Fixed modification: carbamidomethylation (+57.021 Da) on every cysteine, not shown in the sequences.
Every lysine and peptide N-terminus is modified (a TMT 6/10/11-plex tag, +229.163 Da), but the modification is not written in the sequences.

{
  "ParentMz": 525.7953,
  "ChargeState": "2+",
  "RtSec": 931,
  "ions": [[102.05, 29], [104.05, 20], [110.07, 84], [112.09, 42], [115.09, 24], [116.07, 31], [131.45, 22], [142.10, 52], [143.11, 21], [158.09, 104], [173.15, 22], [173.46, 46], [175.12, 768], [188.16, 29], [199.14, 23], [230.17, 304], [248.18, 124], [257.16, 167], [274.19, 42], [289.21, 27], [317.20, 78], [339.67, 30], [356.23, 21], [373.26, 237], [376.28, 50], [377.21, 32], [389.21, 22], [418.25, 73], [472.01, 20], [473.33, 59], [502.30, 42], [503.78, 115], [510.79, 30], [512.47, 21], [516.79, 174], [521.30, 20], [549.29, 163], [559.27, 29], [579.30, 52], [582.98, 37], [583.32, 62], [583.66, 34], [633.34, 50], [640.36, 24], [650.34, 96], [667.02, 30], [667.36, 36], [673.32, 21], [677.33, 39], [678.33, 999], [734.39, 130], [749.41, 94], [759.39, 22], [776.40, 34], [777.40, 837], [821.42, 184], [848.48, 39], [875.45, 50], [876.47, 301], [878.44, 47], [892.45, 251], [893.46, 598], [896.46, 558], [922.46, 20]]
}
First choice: STMEVVR
Confidence: 99%
Mods: only the fixed ones
Formula: C41[13C]4H80N11[15N]O14S
Calculated mass: 1049.5742 Da
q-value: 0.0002
Protein's organism: Homo sapiens
Stretches of unproven order: none
Assigned peaks: 678.33 [b4] | 777.40 [b5] | 175.12 [y1] | 230.17 [whole tag] | 876.47 [b6] | 373.26 [y3] | 516.79 [parent-H2O++] | 257.16 [y2-NH3] | 549.29 [b3] | 734.39 [y6] | 158.09 [y1-NH3] | 650.34 [a4] | 749.41 [a5] | 317.20 [b1] | 418.25 [b2] | 633.34 [y5] | 112.09 [immonium R-NH3] | 274.19 [y2] | 502.30 [y4] | 848.48 [a6] | 102.05 [immonium E] | 289.21 [a1] | 199.14 [VV internal] | 759.39 [b5-H2O] | 356.23 [y3-NH3] | 104.05 [immonium M] | 521.30 [a3]

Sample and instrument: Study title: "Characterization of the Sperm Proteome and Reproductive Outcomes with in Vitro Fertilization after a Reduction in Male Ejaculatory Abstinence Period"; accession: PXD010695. This one is from Homo sapiens. Conditions of this sample: material: sperm from semen; clinical group: normal. Proteins were subjected to digestion with trypsin. The mass spectrometer used was Orbitrap Fusion, with HCD as the fragmentation method.